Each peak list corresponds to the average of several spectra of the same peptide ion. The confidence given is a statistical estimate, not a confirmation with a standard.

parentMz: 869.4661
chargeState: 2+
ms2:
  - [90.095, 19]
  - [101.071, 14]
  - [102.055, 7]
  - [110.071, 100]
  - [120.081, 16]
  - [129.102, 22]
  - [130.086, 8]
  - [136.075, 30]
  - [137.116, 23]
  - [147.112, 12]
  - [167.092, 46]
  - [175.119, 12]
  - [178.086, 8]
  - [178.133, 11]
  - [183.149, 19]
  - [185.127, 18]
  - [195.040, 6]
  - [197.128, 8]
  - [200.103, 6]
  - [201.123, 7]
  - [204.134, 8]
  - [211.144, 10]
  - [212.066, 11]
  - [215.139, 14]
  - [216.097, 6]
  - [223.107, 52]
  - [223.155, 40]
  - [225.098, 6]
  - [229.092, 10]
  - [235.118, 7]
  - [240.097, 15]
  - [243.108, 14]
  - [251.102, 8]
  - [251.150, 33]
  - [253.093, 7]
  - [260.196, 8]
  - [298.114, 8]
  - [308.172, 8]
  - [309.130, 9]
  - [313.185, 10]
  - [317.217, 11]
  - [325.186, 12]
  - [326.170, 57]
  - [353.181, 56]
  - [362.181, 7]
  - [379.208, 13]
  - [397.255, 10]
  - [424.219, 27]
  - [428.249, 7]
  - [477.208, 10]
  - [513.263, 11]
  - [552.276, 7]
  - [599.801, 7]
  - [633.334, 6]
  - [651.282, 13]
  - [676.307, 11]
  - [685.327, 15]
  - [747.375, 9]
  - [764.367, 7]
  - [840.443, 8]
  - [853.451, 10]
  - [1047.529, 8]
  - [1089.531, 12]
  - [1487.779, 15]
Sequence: HLPDK[Label:13C(6)15N(2)]AIDVIDEAGAR[Label:13C(6)15N(4)] (0.90)
Calculated mass: 1736.9176 Da
Share of listed intensity explained: 30%
Cleavages seen: 5 of 15
Protein: ATP-dependent Clp protease ATP-binding subunit ClpA (clpA, P0ABH9)
Identified fragments:
m/z 185.13: y1
m/z 313.19: y3
m/z 513.26: y5
m/z 840.44: y8
m/z 1487.78: y14
m/z 251.15: b2
m/z 223.16: a2
m/z 200.10: int. AGA
m/z 326.17: int. LPD
m/z 102.06: imm(E)
m/z 110.07: imm(H)

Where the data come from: Organism(s): Escherichia coli. Fragmentation was carried out by HCD.